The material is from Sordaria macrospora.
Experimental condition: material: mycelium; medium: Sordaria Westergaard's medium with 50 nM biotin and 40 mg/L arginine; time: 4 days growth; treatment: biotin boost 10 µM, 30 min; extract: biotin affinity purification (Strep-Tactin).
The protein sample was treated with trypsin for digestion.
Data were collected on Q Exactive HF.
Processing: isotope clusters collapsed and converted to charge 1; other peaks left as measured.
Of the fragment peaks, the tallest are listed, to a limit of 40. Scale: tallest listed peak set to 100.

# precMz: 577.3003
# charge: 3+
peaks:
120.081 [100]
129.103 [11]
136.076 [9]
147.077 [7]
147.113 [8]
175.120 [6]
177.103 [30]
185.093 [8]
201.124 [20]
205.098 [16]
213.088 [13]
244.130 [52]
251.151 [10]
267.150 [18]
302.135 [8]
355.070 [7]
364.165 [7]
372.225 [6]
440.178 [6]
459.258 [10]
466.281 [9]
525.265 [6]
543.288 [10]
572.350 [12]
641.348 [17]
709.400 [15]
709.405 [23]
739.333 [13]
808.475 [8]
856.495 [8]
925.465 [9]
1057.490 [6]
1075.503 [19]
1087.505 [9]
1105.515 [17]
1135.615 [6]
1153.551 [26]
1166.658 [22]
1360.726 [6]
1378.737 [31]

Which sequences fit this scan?
GFFPDSGTLVHLSKPQ - firm

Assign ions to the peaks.
120.081 imm F, 147.077 y1, 177.103 a2, 185.093 int PD-CO, 201.124 int LS, 205.098 b2, 213.088 int PD, 244.130 y2, 251.151 int HL, 372.225 y3, 459.258 y4, 466.281 int HLSK, 641.348 y12++, 709.400 y6, 808.475 y7, 1166.658 y11, 1360.726 y13-H2O, 1378.737 y13

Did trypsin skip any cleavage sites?
Zero.